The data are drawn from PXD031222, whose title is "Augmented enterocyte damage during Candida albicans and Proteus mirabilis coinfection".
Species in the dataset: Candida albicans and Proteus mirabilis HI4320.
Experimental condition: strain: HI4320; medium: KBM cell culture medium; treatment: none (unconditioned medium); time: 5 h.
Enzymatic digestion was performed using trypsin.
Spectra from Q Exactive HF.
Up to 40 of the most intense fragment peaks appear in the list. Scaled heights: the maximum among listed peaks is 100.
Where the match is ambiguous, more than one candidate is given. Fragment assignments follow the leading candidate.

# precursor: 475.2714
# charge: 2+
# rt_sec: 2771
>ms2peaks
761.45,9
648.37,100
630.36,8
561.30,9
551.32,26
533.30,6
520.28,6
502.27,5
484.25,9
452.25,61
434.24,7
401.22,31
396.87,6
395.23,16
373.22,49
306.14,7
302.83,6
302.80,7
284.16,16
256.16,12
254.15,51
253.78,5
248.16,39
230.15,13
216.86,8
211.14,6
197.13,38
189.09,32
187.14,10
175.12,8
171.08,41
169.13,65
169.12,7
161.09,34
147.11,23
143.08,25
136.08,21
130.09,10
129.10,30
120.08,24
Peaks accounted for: 147.11 -> y(1) | 248.16 -> y(2) | 395.23 -> y(3) | 452.25 -> y(4) | 551.32 -> y(5) | 648.37 -> y(6) | 761.45 -> y(7) | 189.09 -> b(2) | 129.10 -> y(1)-H2O | 130.09 -> y(1)-NH3 | 230.15 -> y(2)-H2O | 434.24 -> y(4)-H2O | 533.30 -> y(5)-H2O | 630.36 -> y(6)-H2O | 171.08 -> b(2)-H2O | 284.16 -> b(3)-H2O | 161.09 -> a(2) | 169.13 -> internal-PV-CO | 197.13 -> internal-PV | 211.14 -> internal-IP | 254.15 -> internal-PVG | 306.14 -> internal-GFT | 401.22 -> internal-PVGF | 502.27 -> internal-PVGFT | 120.08 -> Imm-F
Assignment: STIPVGFTK, probability 0.99
Mods: none
Error: +0.2 ppm
Matched intensity: 79%
Bonds covered: 7 of 8
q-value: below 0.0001
Organism: Proteus mirabilis
Observed mass: 948.528 Da
Stretches of unproven order: S1-T2